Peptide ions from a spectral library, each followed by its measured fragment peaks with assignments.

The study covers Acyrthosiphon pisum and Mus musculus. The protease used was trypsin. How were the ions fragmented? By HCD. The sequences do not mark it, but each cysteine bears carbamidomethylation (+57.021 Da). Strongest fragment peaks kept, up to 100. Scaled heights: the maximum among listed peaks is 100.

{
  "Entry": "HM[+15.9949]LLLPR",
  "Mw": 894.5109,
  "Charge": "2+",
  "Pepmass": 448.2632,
  "ms2": {"110.071": [100, "immonium H"], "112.087": [3, "immonium R-NH3"], "115.021": 15, "115.087": 3, "118.998": 2, "120.081": 4, "123.988": 5, "126.128": 11, "127.125": 12, "128.134": 15, "129.102": 6, "129.131": 18, "130.086": 3, "134.027": 4, "134.148": 7, "134.993": 13, "135.011": 3, "136.076": 4, "138.066": 2, "142.032": 2, "143.016": 3, "144.048": 2, "147.113": 2, "149.045": 3, "150.988": 2, "154.123": 5, "158.092": [4, "y1-NH3"], "160.043": 15, "161.027": 4, "167.019": 5, "167.055": 3, "171.149": 8, "175.119": [20, "y1"], "176.020": 9, "178.053": 62, "182.129": 12, "184.073": 2, "187.042": 8, "192.015": 3, "192.999": 3, "193.108": 13, "194.030": 3, "197.128": 2, "204.077": 8, "210.025": 48, "210.124": 4, "212.021": 3, "212.041": 9, "221.103": [15, "b2-CH4SO"], "227.175": 2, "230.170": 2, "236.041": 2, "237.008": 3, "237.025": 4, "237.160": 16, "251.070": 11, "255.145": [15, "y2-NH3"], "262.057": 4, "272.172": [9, "y2"], "278.211": 7, "278.223": 2, "279.134": 5, "285.102": [6, "b2"], "291.243": 10, "294.029": 8, "305.214": 6, "310.212": 4, "316.177": 4, "318.122": 2, "318.658": 2, "324.167": 7, "333.217": 2, "334.187": [2, "b3-CH4SO"], "344.014": 3, "353.194": 2, "360.029": 6, "361.026": 7, "362.026": 13, "368.229": [3, "y3-NH3"], "385.255": [5, "y3"], "388.288": 4, "407.258": 2, "409.256": 2, "416.264": [12, "precursor-CH4SO²⁺"], "430.048": 5, "437.250": 5, "451.319": 3, "491.240": 4, "498.340": [11, "y4"], "511.270": [2, "b4"], "520.287": 5, "560.355": [2, "b5-CH4SO"], "579.413": 3, "590.307": 2, "611.423": [38, "y5"], "619.356": 2, "624.385": 2, "667.438": 3, "694.461": [66, "y6-CH4SO"], "758.460": [6, "y6"]}
}
ID confidence: very high

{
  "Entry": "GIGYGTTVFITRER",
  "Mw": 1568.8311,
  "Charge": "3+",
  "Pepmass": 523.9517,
  "ms2": {"112.087": [4, "immonium R-NH3"], "116.071": 2, "120.081": [4, "immonium F"], "126.128": 2, "127.125": 1, "127.131": 26, "128.128": 30, "129.138": 1, "130.135": 2, "130.141": 7, "131.081": [2, "int(GT-CO)"], "131.138": 14, "134.148": 6, "136.076": [28, "immonium Y"], "143.118": [100, "a2"], "158.092": [2, "y1-NH3"], "159.076": [2, "int(GT)"], "171.113": [14, "b2"], "173.129": [3, "int(TV-CO)"], "175.119": [21, "y1"], "178.053": 1, "185.092": 2, "193.097": [27, "int(GY-CO)"], "201.123": [2, "int(TV)"], "210.025": 1, "221.092": [8, "int(GY)"], "224.103": 3, "228.134": [5, "b3"], "230.170": 1, "242.114": [7, "int(GTT-H2O)"], "260.124": [2, "int(GTT)"], "261.160": [3, "int(FI)"], "278.114": [4, "int(GYG)"], "304.129": 1, "304.162": [2, "y2"], "341.182": 2, "345.193": 1, "345.224": 6, "361.151": 2, "411.235": [3, "y6²⁺"], "443.236": [2, "y3-NH3"], "444.188": 2, "460.769": [4, "y7²⁺"], "461.304": 2, "462.198": 3, "501.279": 1, "511.293": [7, "y8²⁺"], "517.947": [3, "precursor-H2O³⁺"], "543.256": 1, "544.284": [8, "y4-NH3"], "561.266": 1, "561.310": [3, "y4"], "561.817": [6, "y9²⁺"], "568.314": 2, "574.388": 3, "581.322": [5, "y10-H2O²⁺"], "590.327": [28, "y10²⁺"], "614.362": 1, "632.371": 1, "657.368": [10, "y5-NH3"], "665.362": 4, "671.859": [9, "y11²⁺"], "674.393": [4, "y5"], "678.357": 5, "682.852": 3, "691.365": [6, "y12-H2O²⁺"], "700.369": [61, "y12²⁺"], "703.430": 4, "760.454": 6, "761.429": 4, "764.430": 1, "779.440": 3, "804.436": [25, "y6-NH3"], "818.484": 3, "821.462": [9, "y6"], "860.498": 2, "865.478": 1, "872.494": 2, "873.540": 2, "875.506": 4, "878.508": 2, "886.512": 6, "889.522": 13, "892.531": 31, "903.504": [9, "y7-NH3"], "920.529": [6, "y7"], "961.548": 2, "977.545": 2, "979.559": 1, "1004.552": [8, "y8-NH3"], "1021.578": [3, "y8"], "1023.547": 2, "1096.579": 2, "1105.602": [2, "y9-NH3"], "1119.615": 2, "1162.623": [6, "y10-NH3"], "1179.647": [2, "y10"], "1197.626": 3, "1225.622": 2, "1243.632": 3}
}
ID confidence: very high

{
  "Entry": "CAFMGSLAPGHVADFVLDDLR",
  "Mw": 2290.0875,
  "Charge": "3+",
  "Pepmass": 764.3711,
  "ms2": {"110.071": [87, "immonium H"], "113.071": 25, "120.081": [100, "immonium F"], "126.055": 7, "126.128": 43, "127.125": 55, "127.131": 88, "128.128": 93, "129.066": 8, "129.102": 19, "133.043": [45, "a1"], "134.148": 49, "134.993": 16, "136.076": 41, "141.066": 18, "159.059": 8, "166.086": 10, "169.097": 7, "169.134": 7, "173.128": 10, "175.119": [45, "y1"], "176.020": 8, "178.053": 50, "181.097": 10, "183.149": 12, "184.074": 13, "185.092": 7, "185.165": 7, "187.054": 9, "195.088": 7, "199.108": 8, "201.123": 14, "203.118": 10, "204.080": [98, "a2"], "209.140": 8, "210.025": 40, "215.139": 14, "227.139": 11, "228.135": 10, "229.118": 8, "229.155": 29, "230.171": 20, "232.075": [80, "b2"], "240.098": 8, "240.134": [15, "int(GSL-H2O)"], "251.122": [8, "y4-NH3²⁺"], "258.091": 7, "258.145": [9, "int(GSL)"], "263.103": 11, "276.134": 12, "277.118": 12, "288.203": [78, "y2"], "292.141": [26, "int(PGH)"], "294.145": 9, "305.215": 16, "312.192": 7, "329.182": [8, "int(GSLA)"], "376.252": 8, "379.144": [76, "b3"], "388.288": 20, "391.209": [14, "int(PGHV)"], "403.230": [18, "y3"], "404.193": 10, "420.242": 7, "451.320": 40, "462.246": [7, "int(PGHVA)"], "491.279": 16, "508.340": 7, "522.357": 10, "564.406": 8, "577.273": [11, "int(PGHVAD)"], "590.347": 69, "612.383": 24, "631.340": [8, "y5"], "635.368": 16, "650.341": [11, "y11²⁺"], "663.365": 8, "694.353": 11, "727.377": [22, "y13²⁺"], "727.876": [28, "y13²⁺ iso1"], "730.412": [9, "y6"], "737.417": 27, "782.487": 12, "852.442": 22, "877.478": [39, "y7"], "909.463": 15, "945.555": 12, "992.504": [18, "y8"], "996.496": 12, "1063.543": [66, "y9"], "1065.527": 15, "1083.528": 7, "1142.604": 10, "1152.551": 11, "1162.612": [42, "y10"], "1166.549": 9, "1299.667": [7, "y11"], "1356.693": [11, "y12"], "1373.760": 8, "1453.744": [50, "y13"]}
}
ID confidence: very high